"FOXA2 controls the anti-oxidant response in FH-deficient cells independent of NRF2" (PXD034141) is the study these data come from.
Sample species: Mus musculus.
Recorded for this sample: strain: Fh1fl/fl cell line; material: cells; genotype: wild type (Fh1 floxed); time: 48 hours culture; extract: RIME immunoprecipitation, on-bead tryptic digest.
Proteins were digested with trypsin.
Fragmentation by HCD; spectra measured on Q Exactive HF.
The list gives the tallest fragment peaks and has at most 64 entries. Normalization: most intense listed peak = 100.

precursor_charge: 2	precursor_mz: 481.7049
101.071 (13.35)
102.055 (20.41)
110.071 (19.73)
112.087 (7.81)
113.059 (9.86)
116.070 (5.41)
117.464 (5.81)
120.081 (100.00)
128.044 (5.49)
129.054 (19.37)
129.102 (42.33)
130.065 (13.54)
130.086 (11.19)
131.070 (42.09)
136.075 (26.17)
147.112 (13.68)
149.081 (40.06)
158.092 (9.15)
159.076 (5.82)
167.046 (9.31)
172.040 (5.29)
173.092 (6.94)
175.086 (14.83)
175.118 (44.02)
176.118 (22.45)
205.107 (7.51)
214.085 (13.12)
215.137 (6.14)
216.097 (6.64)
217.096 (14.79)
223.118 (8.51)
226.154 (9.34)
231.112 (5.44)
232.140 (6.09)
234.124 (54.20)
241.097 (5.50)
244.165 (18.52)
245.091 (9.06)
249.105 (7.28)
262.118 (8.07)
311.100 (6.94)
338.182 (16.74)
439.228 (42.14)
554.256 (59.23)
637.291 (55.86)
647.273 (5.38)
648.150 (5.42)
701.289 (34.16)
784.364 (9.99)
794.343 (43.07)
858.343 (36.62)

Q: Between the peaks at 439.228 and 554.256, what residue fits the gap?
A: A gap of 115.028 fits aspartate (D), residue mass 115.027.

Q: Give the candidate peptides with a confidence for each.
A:
1. NFM(ox)DTYR (prob. 99%)

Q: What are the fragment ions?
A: y1 175.118; y2 338.182; y3 439.228; y4 554.256; y5 701.289; b2 262.118; y1-NH3 158.092; y5-CH4SO 637.291; y6-CH4SO 784.364; b2-NH3 245.091; a2 234.124; imm R-NH3 112.087; imm F 120.081; imm Y 136.075

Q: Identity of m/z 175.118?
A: That peak, m/z 175.118, is y1: the last residue (R), charge 1+.

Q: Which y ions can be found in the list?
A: y1, y2, y3, y4 and y5.

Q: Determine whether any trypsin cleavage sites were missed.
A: None.

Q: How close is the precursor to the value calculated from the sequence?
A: Calc. m/z 481.7055, error -1.2 ppm.